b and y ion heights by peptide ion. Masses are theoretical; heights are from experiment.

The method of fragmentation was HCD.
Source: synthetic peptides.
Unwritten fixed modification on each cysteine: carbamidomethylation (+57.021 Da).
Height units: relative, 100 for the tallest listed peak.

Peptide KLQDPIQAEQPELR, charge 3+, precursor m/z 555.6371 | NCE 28
175.119=5 [y1]
242.186=1 [b2]
257.653=19 [y4²⁺]
288.203=14 [y2]
291.666=5 [b5²⁺]
321.682=2 [y5²⁺]
348.208=6 [b6²⁺]
370.245=7 [b3]
386.203=1 [y6²⁺]
412.237=14 [b7²⁺]
417.246=4 [y3]
421.722=1 [y7²⁺]
447.756=12 [b8²⁺]
485.272=25 [b4]
485.751=4 [y8²⁺]
512.277=8 [b9²⁺]
514.298=100 [y4]
576.306=2 [b10²⁺]
582.325=26 [b5]
590.820=2 [y10²⁺]
642.357=38 [y5]
648.333=1 [y11²⁺]
695.409=50 [b6]
771.400=22 [y6]
823.467=18 [b7]
842.437=40 [y7]
894.504=12 [b8]
970.495=18 [y8]
1023.547=8 [b9]
1151.605=3 [b10]

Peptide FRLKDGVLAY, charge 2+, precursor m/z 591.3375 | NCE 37
182.081=100 [y1]
253.118=43 [y2]
304.177=18 [b2]
330.695=3 [b5²⁺]
359.206=7 [b6²⁺]
366.202=3 [y3]
408.740=14 [b7²⁺]
417.261=5 [b3]
465.271=5 [y4]
545.356=22 [b4]
660.383=51 [b5]
717.404=36 [b6]
816.473=58 [b7]
929.557=26 [b8]
1000.594=10 [b9]

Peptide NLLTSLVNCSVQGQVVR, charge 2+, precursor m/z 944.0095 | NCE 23
175.119=35 [y1]
228.134=28 [b2]
274.187=30 [y2]
341.218=40 [b3]
373.256=31 [y3]
442.266=32 [b4]
501.314=10 [y4]
529.298=8 [b5]
558.336=66 [y5]
642.382=27 [b6]
686.394=52 [y6]
741.451=43 [b7]
773.904=14 [y14²⁺]
785.463=16 [y7]
830.446=27 [y15²⁺]
855.493=11 [b8]
872.495=35 [y8]
1015.524=13 [b9]
1032.526=35 [y9]
1102.556=5 [b10]
1146.568=100 [y10]
1201.625=6 [b11]
1245.637=64 [y11]
1329.683=13 [b12]
1358.721=14 [y12]
1386.705=1 [b13]
1445.753=22 [y13]
1514.763=5 [b14]
1546.801=20 [y14]
1613.832=4 [b15]
1659.885=3 [y15]
1712.900=3 [b16]

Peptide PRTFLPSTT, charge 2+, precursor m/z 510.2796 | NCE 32
120.066=23 [y1]
221.113=14 [y2]
254.161=3 [b2]
308.184=5 [b5²⁺]
355.209=1 [b3]
356.711=10 [b6²⁺]
405.198=12 [y4]
502.277=15 [b4]
518.282=1 [y5]
615.361=100 [b5]
712.414=1 [b6]
799.446=21 [b7]
900.494=7 [b8]

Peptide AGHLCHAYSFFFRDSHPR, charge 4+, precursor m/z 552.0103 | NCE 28
175.119=5 [y1]
266.125=14 [b3]
338.653=48 [b6²⁺]
374.171=43 [b7²⁺]
455.703=10 [b8²⁺]
496.263=10 [y4]
499.219=5 [b9²⁺]
531.267=10 [y8²⁺]
556.267=14 [y13³⁺]
604.802=19 [y9²⁺]
609.611=19 [y14³⁺]
647.306=33 [y15³⁺]
648.318=86 [y10²⁺]
676.298=14 [b6]
692.992=14 [y16³⁺]
711.999=10 [y17³⁺]
729.849=100 [y11²⁺]
747.336=5 [b7]
765.368=62 [y12²⁺]
833.897=10 [y13²⁺]
913.913=5 [y14²⁺]

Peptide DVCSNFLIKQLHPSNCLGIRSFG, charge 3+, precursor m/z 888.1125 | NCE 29
215.103=32 [b2]
375.133=34 [b3]
466.241=8 [y4]
576.208=5 [b5]
604.298=76 [y11²⁺]
636.346=16 [y6]
672.828=21 [y12²⁺]
723.277=18 [b6]
728.374=26 [b12²⁺]
729.370=8 [y13²⁺]
749.430=11 [y7]
776.901=5 [b13²⁺]
793.399=18 [y14²⁺]
857.446=63 [y15²⁺]
877.438=5 [b15²⁺]
909.461=8 [y8]
913.988=47 [y16²⁺]
949.445=5 [b8]
970.530=45 [y17²⁺]
1044.065=26 [y18²⁺]
1101.086=21 [y19²⁺]
1110.536=13 [y10]
1144.602=63 [y20²⁺]
1205.598=8 [b10]
1207.589=100 [y11]
1224.617=39 [y21²⁺]
1318.682=8 [b11]
1344.648=13 [y12]

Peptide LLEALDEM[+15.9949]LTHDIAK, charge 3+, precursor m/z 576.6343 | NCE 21
227.175=28 [b2]
356.218=4 [b3]
427.255=2 [b4]
537.268=1 [y9²⁺]
594.782=6 [y10²⁺]
651.324=8 [y11²⁺]
686.842=19 [y12²⁺]
751.364=100 [y13²⁺]
807.906=15 [y14²⁺]

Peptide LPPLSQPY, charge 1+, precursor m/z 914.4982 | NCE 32
182.081=12 [y1]
211.144=64 [b2]
279.134=43 [y2]
308.197=86 [b3]
407.193=3 [y3]
421.281=30 [b4]
508.313=16 [b5]
636.372=95 [b6]
704.361=19 [y6]
733.424=4 [b7]
801.414=100 [y7]

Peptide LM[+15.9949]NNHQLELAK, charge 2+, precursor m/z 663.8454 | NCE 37
147.113=100 [y1]
218.150=97 [y2]
261.127=20 [b2]
331.234=41 [y3]
375.170=5 [b3]
377.669=24 [b6²⁺]
419.743=9 [y7²⁺]
434.211=10 [b7²⁺]
460.277=19 [y4]
476.764=8 [y8²⁺]
489.213=3 [b4]
498.732=11 [b8²⁺]
533.786=10 [y9²⁺]
573.361=24 [y5]
607.303=25 [y10²⁺]
626.271=20 [b5]
701.419=22 [y6]
754.330=29 [b6]
838.478=24 [y7]
867.414=16 [b7]
952.521=10 [y8]
996.457=39 [b8]
1066.564=17 [y9]
1109.541=7 [b9]
1180.578=1 [b10]

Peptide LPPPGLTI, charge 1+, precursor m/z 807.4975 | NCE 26
211.144=9 [b2]
308.197=6 [b3]
405.250=1 [b4]
462.271=3 [b5]
500.308=3 [y5]
575.355=11 [b6]
597.361=100 [y6]
676.403=6 [b7]
694.413=46 [y7]

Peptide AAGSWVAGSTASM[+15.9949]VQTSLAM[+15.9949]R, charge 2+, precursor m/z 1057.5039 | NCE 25
175.119=9 [y1]
393.191=17 [y3]
473.214=11 [b5]
572.283=18 [b6]
593.308=15 [y5]
643.320=16 [b7]
694.355=15 [y6]
822.414=35 [y7]
914.440=15 [y17²⁺]
921.482=11 [y8]
959.458=11 [b11]
1068.518=13 [y9]
1155.550=45 [y10]
1226.587=41 [y11]
1327.634=32 [y12]
1414.667=16 [y13]
1471.688=72 [y14]
1542.725=100 [y15]
1641.793=18 [y16]
1939.889=12 [b20]

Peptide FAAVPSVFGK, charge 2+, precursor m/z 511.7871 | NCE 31
147.113=2 [y1]
204.134=4 [y2]
219.113=55 [b2]
290.150=58 [b3]
317.682=10 [y6²⁺]
351.203=21 [y3]
389.218=2 [b4]
450.271=6 [y4]
537.303=4 [y5]
634.356=100 [y6]
733.424=11 [y7]
804.461=31 [y8]
875.499=10 [y9]

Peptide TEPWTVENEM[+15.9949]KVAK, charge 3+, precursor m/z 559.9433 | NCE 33
147.113=27 [y1]
218.150=34 [y2]
231.098=100 [b2]
296.678=4 [y5²⁺]
317.218=13 [y3]
418.221=4 [y7²⁺]
445.313=7 [y4]
482.742=7 [y8²⁺]
532.276=8 [y9²⁺]
582.800=24 [y10²⁺]
592.349=7 [y5]
675.840=15 [y11²⁺]
721.391=4 [y6]
724.366=28 [y12²⁺]
835.434=10 [y7]
964.477=12 [y8]
1063.545=8 [y9]
1164.593=12 [y10]
1350.672=1 [y11]